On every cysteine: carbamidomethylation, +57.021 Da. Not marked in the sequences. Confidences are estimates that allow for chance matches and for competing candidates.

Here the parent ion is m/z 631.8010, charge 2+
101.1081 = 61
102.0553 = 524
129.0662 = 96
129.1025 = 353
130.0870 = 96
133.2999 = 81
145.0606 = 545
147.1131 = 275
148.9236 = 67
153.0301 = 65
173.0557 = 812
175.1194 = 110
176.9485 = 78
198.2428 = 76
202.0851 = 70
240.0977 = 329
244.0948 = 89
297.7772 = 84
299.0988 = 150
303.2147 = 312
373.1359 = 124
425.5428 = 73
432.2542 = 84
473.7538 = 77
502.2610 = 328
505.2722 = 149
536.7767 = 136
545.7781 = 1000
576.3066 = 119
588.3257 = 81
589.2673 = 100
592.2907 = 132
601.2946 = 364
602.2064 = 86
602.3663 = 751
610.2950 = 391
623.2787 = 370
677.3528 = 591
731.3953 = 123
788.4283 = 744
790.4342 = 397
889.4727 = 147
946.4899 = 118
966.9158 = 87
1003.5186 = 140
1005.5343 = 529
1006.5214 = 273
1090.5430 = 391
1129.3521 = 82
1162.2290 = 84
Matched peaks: 101.1081 [K immonium], 102.0553 [E immonium], 129.1025 [y1-H2O], 130.0870 [y1-NH3], 145.0606 [a1], 147.1131 [y1], 173.0557 [b1], 244.0948 [GEG internal], 299.0988 [b3-H2O], 303.2147 [y2], 432.2542 [y3], 473.7538 [y9 2+], 502.2610 [y10 2+], 536.7767 [y11-H2O 2+], 545.7781 [y11 2+], 602.3663 [y5], 623.2787 [parent-NH3 2+], 731.3953 [y6], 788.4283 [y7], 889.4727 [y8], 946.4899 [y9], 1003.5186 [y10], 1090.5430 [y11]
First choice: (carb)-ESGGTGEGLERK - 99%
Mods: carbamylation on the N-terminus
Calculated monoisotopic mass: 1261.5899 Da
Precursor mass error: -1.9 ppm
Cleavages seen: 10 of 11
Order not fixed by the main ion series: G8-L9

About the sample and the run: Material from Homo sapiens was analysed. Sample conditions: strain: U2OS; treatment: hydroxyurea; time: 2 h; extract: His10-SUMO-2 conjugate purification (denaturing). Protein digestion was performed with trypsin. Peptides were fragmented with HCD.